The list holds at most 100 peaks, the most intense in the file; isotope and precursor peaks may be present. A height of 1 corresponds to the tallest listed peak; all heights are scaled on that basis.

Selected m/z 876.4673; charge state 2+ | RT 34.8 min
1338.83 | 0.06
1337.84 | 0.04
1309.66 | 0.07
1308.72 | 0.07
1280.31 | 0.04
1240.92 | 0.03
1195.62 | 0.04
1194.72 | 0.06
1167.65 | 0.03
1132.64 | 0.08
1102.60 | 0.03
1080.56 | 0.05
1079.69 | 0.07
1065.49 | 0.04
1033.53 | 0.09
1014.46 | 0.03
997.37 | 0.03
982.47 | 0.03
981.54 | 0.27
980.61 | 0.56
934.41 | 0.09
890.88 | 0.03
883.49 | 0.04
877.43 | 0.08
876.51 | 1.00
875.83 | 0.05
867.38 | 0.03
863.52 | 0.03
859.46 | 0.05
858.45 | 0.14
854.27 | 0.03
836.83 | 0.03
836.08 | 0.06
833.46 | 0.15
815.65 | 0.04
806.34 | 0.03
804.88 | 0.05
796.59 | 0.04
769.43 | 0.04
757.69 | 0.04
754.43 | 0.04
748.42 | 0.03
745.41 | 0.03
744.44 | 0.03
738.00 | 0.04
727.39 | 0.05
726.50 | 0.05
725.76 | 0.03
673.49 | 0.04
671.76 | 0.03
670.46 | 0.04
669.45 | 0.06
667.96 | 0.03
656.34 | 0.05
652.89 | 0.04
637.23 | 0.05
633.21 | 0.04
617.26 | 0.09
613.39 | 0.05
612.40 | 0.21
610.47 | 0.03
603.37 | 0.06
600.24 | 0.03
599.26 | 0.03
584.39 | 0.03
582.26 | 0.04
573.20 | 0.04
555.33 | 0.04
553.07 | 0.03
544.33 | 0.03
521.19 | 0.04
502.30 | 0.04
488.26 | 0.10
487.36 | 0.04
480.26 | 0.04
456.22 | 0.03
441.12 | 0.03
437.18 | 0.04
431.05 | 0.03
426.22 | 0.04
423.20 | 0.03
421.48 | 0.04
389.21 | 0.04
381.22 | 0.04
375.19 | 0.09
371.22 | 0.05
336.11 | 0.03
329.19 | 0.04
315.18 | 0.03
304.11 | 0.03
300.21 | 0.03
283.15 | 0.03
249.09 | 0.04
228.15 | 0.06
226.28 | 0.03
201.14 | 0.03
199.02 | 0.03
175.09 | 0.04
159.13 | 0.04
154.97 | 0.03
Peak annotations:
  175.09 y1
  555.33 y5
  612.40 y6
  727.39 y7
  883.49 y9
  980.61 y10
  1079.69 y11
  1194.72 y12
  1308.72 y13
  673.49 b7
  426.22 b5-H2O
  656.34 b7-NH3
  754.43 b8-H2O
  744.44 a8
  613.39 y6 M+1
  981.54 y10 M+1
  1080.56 y11 M+1
  1195.62 y12 M+1
  1309.66 y13 M+1
First choice: VGTSVNDVPGVDGPGLLR
Assignment confidence: firm, 99%
Close rivals: -
Modifications: none | Chemical formula: C75H126N22O26 | Precursor error: -0.8 ppm | Explained intensity: 28% | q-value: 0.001 | Neutral mass: 1750.920 Da | Residues the ladder does not order: V1-V5, G10-V11, P14-L17

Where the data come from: The protein sample was treated with trypsin for digestion. How were the spectra acquired? On Orbitrap Fusion Lumos, using HCD. The fragment scans are low resolution (about ±0.5 m/z).